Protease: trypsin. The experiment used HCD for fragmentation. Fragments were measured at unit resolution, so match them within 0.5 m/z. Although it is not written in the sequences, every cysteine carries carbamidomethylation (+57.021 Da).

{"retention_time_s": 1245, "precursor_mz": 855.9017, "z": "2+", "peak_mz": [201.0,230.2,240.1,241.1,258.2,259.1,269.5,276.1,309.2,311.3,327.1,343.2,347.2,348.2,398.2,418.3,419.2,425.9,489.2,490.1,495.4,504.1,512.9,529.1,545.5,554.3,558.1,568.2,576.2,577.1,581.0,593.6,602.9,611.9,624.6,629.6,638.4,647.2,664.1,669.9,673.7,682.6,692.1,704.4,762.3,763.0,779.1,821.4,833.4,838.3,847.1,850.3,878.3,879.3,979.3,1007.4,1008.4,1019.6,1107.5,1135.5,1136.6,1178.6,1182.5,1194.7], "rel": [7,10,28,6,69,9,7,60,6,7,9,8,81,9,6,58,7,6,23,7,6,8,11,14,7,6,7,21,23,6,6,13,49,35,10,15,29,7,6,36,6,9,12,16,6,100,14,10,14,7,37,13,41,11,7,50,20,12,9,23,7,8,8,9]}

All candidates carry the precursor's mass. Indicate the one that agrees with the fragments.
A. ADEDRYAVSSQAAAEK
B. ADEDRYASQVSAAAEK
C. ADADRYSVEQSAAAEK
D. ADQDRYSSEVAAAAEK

It's C: ADADRYSVEQSAAAEK.

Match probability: 99%
Explained peaks: 230.2 [a3] | 240.1 [b3-18] | 258.2 [b3] | 276.1 [y2] | 347.2 [y3] | 418.3 [y4] | 419.2 [y4 isotope] | 489.2 [y5] | 490.1 [y5 isotope] | 529.1 [b5] | 568.2 [b10^2] | 576.2 [y6] | 577.1 [y6 isotope] | 611.9 [b11^2] | 669.9 [y12^2] | 692.1 [b6] | 704.4 [y7] | 762.3 [b7-17] | 763.0 [y14^2] | 779.1 [b7] | 833.4 [y8] | 847.1 [precursor-18^2] | 878.3 [b8] | 879.3 [b8 isotope] | 1007.4 [b9] | 1008.4 [b9 isotope] | 1019.6 [y10] | 1107.5 [a10] | 1135.5 [b10] | 1136.6 [b10 isotope] | 1182.5 [y11]